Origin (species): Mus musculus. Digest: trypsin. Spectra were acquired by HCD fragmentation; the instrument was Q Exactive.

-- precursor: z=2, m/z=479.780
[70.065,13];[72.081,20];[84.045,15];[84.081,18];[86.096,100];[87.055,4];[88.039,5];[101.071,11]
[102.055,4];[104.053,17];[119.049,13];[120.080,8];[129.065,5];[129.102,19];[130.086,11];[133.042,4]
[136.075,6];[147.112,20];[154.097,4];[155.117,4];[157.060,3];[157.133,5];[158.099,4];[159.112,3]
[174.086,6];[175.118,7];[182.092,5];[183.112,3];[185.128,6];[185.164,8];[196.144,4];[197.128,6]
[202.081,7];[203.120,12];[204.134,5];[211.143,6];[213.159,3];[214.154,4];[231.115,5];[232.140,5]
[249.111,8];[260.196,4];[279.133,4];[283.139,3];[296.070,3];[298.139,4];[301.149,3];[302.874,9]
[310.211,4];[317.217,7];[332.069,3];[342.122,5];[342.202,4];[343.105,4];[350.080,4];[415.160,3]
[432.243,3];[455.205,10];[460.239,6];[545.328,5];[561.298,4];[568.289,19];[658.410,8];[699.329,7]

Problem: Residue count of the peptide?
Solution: It has 9 residues.

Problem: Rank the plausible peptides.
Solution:
  NSVILDLGK 0.99

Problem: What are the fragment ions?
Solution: 72.081 V immonium; 84.081 K-17 immonium; 86.096 L/I immonium; 87.055 a1; 88.039 D immonium; 129.102 y1-18; 130.086 y1-17; 147.112 y1; 174.086 a2; 202.081 b2; 204.134 y2; 283.139 b3-18; 301.149 b3; 317.217 y3; 342.202 internal ILD; 432.243 y4; 545.328 y5; 658.410 y6

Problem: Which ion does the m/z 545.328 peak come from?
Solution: m/z 545.328, ion y5, the last 5 residues (LDLGK), charge 1+.

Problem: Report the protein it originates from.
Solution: Myopalladin (Mypn, Q5DTJ9), residues 877 to 885.

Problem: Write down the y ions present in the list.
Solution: y1, y2, y3, y4, y5 and y6.